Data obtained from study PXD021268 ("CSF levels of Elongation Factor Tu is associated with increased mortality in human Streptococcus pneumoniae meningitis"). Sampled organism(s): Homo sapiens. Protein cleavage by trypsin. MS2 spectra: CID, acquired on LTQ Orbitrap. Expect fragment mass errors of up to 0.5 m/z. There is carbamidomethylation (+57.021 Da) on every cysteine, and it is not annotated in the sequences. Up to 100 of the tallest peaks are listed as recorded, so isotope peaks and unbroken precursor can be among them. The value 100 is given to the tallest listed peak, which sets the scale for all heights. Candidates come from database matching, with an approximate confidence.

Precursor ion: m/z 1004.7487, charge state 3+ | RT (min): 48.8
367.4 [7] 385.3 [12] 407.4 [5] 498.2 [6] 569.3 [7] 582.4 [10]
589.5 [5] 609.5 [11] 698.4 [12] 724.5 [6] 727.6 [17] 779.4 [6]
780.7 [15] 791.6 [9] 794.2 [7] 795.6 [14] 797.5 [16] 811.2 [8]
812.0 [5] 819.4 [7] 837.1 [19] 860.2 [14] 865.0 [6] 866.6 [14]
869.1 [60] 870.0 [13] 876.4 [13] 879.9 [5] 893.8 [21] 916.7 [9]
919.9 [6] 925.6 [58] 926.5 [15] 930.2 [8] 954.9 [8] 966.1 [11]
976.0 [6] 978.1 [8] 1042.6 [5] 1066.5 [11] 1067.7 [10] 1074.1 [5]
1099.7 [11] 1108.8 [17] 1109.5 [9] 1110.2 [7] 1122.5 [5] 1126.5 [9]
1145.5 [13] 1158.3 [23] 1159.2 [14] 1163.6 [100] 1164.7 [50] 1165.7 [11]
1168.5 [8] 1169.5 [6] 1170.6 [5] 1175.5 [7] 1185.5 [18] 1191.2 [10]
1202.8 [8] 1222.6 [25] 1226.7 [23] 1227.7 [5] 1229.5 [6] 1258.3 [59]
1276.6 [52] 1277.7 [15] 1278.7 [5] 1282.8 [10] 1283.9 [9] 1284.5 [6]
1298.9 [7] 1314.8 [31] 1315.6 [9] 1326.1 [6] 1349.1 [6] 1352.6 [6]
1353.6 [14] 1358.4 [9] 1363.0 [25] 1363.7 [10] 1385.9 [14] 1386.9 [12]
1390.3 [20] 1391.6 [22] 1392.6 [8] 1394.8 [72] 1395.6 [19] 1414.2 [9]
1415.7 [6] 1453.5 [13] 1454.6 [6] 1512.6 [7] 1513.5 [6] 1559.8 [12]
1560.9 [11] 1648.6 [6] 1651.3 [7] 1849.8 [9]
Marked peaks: no assignments
Candidate sequences: unassigned
Measured neutral mass: 3011.224 Da